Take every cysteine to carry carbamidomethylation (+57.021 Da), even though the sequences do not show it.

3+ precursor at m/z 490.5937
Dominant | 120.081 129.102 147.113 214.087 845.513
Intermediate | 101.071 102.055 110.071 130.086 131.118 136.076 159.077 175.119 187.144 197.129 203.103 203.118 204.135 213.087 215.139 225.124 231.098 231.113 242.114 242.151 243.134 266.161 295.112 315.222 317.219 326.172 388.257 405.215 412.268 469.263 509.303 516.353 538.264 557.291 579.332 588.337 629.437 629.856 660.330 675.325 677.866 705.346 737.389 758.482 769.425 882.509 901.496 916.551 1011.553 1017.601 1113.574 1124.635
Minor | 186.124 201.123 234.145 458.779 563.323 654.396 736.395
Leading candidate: FM[+15.9949]GTTASELKAIGK
Confidence: 99%
Theoretical neutral mass: 1468.7596 Da | Precursor error: -0.2 ppm | Explained intensity: 48% | Bond coverage: 11 of 13
Explained peaks: y1 147.113; y2 204.135; y3 317.219; y4 388.257; y5 516.353; y6 629.437; y6²⁺ 315.222; y7 758.482; y8 845.513; y9 916.551; y9²⁺ 458.779; y10 1017.601; y10²⁺ 509.303; y12²⁺ 588.337; b2 295.112; y1-H2O 129.102; y1-NH3 130.086; y2-H2O 186.124; y12-H2O²⁺ 579.332; b2-CH4SO 231.113; prec-CH4SO³⁺ 469.263; int AIG 242.151; Imm-E 102.055; Imm-F 120.081

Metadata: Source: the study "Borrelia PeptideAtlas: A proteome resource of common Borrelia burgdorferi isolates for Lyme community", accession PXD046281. The sample originates from Borreliella burgdorferi. Sample conditions: run type: fraction series; strain: B31-5A4; extract: total proteome, high pH reversed-phase fractionation; fraction: fraction 10.